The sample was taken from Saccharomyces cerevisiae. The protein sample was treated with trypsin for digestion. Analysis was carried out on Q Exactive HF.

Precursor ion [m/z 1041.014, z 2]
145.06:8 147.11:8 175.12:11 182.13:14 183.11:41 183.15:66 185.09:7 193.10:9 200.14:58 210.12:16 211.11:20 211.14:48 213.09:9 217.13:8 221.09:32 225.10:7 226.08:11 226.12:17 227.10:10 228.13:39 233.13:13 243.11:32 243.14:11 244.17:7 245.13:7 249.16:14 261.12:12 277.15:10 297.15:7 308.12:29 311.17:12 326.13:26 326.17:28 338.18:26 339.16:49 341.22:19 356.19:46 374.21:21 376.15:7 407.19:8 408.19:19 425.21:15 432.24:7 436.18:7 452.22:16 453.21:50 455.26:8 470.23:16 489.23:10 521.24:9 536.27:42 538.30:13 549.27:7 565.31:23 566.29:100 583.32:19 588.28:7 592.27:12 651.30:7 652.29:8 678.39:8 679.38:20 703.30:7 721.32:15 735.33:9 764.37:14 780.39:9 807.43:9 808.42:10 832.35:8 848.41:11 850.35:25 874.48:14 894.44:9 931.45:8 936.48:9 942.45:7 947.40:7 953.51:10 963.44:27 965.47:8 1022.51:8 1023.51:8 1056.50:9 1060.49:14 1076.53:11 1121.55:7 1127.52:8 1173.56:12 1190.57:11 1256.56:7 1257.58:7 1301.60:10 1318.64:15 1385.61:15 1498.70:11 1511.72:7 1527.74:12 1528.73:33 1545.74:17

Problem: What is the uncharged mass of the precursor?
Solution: Subtract 1.00728 from the m/z and multiply the result by 2: 2080.013 Da.

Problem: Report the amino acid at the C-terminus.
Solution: Serine, S.

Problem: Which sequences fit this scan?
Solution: QVQNLLEEANKYDPIYGS
Estimated confidence: 99%

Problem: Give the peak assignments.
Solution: y3 at 326.13; y5 at 536.27; y6 at 651.30; y8 at 942.45; y9 at 1056.50; y10 at 1127.52; y11 at 1256.56; y12 at 1385.61; y13 at 1498.70; b2 at 228.13; b3 at 356.19; b4 at 470.23; b5 at 583.32; b13 at 1545.74; y2-H2O at 145.06; y3-H2O at 308.12; b2-H2O at 210.12; b2-NH3 at 211.11; b3-H2O at 338.18; b3-NH3 at 339.16; b4-H2O at 452.22; b4-NH3 at 453.21; b5-H2O at 565.31; b5-NH3 at 566.29; b6-H2O at 678.39; b6-NH3 at 679.38; b7-H2O at 807.43; b7-NH3 at 808.42; b8-H2O at 936.48; b10-H2O at 1121.55; b13-H2O at 1527.74; b13-NH3 at 1528.73; b13-H2O++ at 764.37; a2 at 200.14; int PI-CO at 183.15; int DP-CO at 185.09; int YG-CO at 193.10; int PI at 211.14; int DP at 213.09; int YG at 221.09; int QN at 243.11; int NK at 243.14; int IY-CO at 249.16; int IY at 277.15; int DPI at 326.17; int NLL at 341.22; int PIY at 374.21; int YDP at 376.15; int KYD at 407.19; int VQNL at 455.26; int YDPI at 489.23; int NKYD at 521.24

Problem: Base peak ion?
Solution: The ion b5-NH3 accounts for m/z 566.29: the first 5 residues (QVQNL), charge 1+ after loss of ammonia.

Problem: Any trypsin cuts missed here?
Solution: Yes; the enzyme missed 1, after K11.

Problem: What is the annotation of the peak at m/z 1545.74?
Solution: The ion at m/z 1545.74 is b13, corresponding to the first 13 residues (QVQNLLEEANKYD), charge 1+.

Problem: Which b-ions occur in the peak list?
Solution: b2, b3, b4, b5 and b13.